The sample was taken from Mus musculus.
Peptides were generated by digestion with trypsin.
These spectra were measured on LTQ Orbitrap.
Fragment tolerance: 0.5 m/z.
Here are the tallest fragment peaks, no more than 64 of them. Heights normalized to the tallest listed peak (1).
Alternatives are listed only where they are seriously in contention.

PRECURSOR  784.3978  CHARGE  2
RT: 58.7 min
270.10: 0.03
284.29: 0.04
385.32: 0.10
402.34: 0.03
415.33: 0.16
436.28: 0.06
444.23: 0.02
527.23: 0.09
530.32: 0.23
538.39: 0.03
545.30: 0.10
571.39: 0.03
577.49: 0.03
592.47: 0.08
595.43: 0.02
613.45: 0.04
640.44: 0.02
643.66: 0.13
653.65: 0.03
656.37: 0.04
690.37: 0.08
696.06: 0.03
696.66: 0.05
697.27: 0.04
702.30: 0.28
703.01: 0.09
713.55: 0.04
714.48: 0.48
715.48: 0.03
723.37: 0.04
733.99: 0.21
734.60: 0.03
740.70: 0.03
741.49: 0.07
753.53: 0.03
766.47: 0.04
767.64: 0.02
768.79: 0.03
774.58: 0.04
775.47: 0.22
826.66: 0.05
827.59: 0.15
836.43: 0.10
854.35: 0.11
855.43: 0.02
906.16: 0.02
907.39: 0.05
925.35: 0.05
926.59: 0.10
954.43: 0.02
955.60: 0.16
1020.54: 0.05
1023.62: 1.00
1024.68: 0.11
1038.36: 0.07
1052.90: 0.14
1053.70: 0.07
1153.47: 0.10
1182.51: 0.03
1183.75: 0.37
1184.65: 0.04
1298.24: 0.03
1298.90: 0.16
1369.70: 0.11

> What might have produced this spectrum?
TPADC[+57.0215]PVIAIDSFR[+6.0201]
P(correct): 0.99
Alternatives: nothing close

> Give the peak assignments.
270.10 b3; 385.32 b4; 415.33 y3; 527.23 b5-H2O; 530.32 y4; 545.30 b5; 592.47 y10²⁺; 714.48 y6; 715.48 y6 13C; 723.37 b7-H2O; 733.99 y13²⁺; 741.49 b7; 775.47 precursor-H2O²⁺; 827.59 y7; 836.43 b8-H2O; 854.35 b8; 855.43 b8 13C; 926.59 y8; 1020.54 b10-H2O; 1023.62 y9; 1024.68 y9 13C; 1183.75 y10; 1184.65 y10 13C; 1298.90 y11; 1369.70 y12 or b13-H2O

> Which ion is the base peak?
The ion y9 gives the peak at m/z 1023.62; it corresponds to the last 9 residues (PVIAIDSFR), charge 1+.